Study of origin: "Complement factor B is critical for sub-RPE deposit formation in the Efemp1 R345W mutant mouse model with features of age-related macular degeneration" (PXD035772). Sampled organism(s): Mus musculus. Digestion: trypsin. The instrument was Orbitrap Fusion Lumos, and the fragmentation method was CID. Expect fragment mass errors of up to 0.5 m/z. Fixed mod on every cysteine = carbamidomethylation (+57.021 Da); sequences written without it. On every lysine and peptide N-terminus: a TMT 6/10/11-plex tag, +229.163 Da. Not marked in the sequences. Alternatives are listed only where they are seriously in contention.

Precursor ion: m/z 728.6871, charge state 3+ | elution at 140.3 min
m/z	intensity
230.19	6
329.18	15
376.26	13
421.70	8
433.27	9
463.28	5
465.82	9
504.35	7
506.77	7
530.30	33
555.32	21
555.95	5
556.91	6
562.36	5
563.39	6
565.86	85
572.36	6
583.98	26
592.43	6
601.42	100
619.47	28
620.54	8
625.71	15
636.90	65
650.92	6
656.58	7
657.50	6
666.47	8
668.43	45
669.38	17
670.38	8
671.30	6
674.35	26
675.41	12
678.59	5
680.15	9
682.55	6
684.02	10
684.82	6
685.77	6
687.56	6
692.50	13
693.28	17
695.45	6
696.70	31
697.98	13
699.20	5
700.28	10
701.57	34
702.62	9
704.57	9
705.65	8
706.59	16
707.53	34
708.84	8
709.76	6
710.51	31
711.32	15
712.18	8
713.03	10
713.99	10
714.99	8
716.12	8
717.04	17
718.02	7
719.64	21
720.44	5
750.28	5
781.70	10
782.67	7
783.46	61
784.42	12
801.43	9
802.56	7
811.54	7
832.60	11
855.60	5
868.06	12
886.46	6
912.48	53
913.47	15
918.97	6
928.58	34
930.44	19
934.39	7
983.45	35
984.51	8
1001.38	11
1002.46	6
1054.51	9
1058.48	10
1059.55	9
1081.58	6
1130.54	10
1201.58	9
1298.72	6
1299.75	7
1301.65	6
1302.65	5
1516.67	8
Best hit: LEEEAEEAAAEDPEIGPR
Estimated probability: 99%
Precursor error: -1.7 ppm | Cleavages seen: 9 of 17 | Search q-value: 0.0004 | Species: Mus musculus | Residues the ladder does not order: L1-A5, P13-I15, G16-R18
Assignments:
329.18 → y3
668.43 → y6
783.46 → y7
912.48 → y8
983.45 → y9
1054.51 → y10
563.39 → y11 2+
801.43 → b5
930.44 → b6
465.82 → b6 2+
530.30 → b7 2+
1130.54 → b8
565.86 → b8 2+
1201.58 → b9
636.90 → b10 2+
701.57 → b11 2+
1516.67 → b12
928.58 → b15 2+
592.43 → b9-H2O 2+
601.42 → b3 or b9 2+
692.50 → y13 2+ or b11-H2O 2+
669.38 → y6 13C
784.42 → y7 13C
913.47 → y8 13C
984.51 → y9 13C